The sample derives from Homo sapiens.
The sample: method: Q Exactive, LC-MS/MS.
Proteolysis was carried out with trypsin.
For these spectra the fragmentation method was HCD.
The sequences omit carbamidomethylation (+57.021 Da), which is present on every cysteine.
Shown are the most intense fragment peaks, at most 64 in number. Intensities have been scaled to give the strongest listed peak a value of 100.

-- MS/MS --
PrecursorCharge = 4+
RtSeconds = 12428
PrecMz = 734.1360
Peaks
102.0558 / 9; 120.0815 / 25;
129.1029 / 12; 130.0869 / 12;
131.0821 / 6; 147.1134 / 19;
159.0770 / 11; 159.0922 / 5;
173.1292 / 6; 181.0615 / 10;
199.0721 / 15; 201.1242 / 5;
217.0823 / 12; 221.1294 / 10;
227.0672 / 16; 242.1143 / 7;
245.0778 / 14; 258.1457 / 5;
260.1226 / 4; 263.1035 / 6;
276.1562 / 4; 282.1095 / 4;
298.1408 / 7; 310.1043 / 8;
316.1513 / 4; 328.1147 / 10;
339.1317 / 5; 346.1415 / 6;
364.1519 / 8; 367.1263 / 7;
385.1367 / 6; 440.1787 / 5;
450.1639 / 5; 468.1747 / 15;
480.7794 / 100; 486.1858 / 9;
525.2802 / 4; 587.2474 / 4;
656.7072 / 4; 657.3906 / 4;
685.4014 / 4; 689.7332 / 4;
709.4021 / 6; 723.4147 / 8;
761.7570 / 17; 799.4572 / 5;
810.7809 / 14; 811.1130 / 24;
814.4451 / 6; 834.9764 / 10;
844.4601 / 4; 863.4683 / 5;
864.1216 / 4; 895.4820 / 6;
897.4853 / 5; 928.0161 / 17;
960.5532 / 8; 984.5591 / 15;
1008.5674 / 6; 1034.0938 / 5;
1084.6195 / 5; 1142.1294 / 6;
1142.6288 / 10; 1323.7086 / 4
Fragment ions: 147.1134: y1 +K, 276.1562: y2 +E, 960.5532: y8, 480.7794: y8^2, 799.4572: y14^2, 834.9764: y15^2 +A, 928.0161: y16^2 +W, 984.5591: y17^2 +L, 656.7072: y17^3, 1034.0938: y18^2 +V, 689.7332: y18^3, 1084.6195: y19^2 +T, 723.4147: y19^3, 1142.1294: y20^2 +D, 761.7570: y20^3, 810.7809: y21^3 +F, 844.4601: y22^3 +T, 863.4683: y23^3 +G, 245.0778: b2 +ED, 129.1029: y1-H2O, 130.0869: y1-NH3, 258.1457: y2-H2O, 227.0672: b2-H2O, 328.1147: b3-H2O, 385.1367: b4-H2O, 486.1858: b5-H2O, 102.0558: a1, 217.0823: a2, 131.0821: internal TG-CO, 159.0770: internal TG, 173.1292: internal TV-CO, 201.1242: internal TV, 263.1035: internal FD, 298.1408: internal DTV-H2O, 316.1513: internal DTV, 346.1415: internal TFD-H2O, 364.1519: internal TFD, 120.0815: Imm-F, 159.0922: Imm-W, 811.1130: y21^3 iso1, 1142.6288: y20^2 iso1
Call: EDTGTFDTVLWAIGRVPDTRSLNLEK, probability 99%
Mods: none
Calculated mass: 2932.4931 Da
Mass error: +7.4 ppm
Explained intensity: 76%
Bond coverage: 14 of 25
Protein: Thioredoxin reductase 2, mitochondrial (TXNRD2, Q9NNW7)
Order taken from the database: E1-D2, I13-D18, T19-L24